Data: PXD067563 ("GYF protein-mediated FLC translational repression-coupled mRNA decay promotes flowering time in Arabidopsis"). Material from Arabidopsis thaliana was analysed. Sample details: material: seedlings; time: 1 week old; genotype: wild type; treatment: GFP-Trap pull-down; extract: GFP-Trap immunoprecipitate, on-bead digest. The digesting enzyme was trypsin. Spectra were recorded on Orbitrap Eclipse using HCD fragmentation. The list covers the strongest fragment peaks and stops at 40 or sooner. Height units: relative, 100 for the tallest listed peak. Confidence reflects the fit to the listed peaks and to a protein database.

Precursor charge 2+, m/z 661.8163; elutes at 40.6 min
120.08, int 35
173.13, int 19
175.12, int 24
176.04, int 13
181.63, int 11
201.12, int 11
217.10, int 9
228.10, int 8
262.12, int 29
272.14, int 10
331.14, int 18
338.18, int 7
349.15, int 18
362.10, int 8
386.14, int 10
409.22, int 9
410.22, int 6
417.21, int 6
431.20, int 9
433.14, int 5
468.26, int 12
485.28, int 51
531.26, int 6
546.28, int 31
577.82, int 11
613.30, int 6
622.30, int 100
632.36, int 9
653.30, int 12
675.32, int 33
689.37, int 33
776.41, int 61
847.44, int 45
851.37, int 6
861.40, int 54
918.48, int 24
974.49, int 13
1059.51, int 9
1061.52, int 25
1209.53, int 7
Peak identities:
175.12,y1+ +R
338.18,y2+ +Y
409.22,y3+ +A
546.28,y4+ +H
675.32,y5+ +E
861.40,y6+ +W
431.20,y6++
974.49,y7+ +L
1061.52,y8+ +S
531.26,y8++
262.12,b2+ +FN
349.15,b3+ +S
331.14,b3-H2O+
653.30,precursor-NH3++
120.08,immonium F
Peptide: FNSLWEHAYR (0.99)
Mods: none | Mass error: -1.8 ppm | Cleavages seen: 8 of 9 | Order not fixed by the main ion series: F1-N2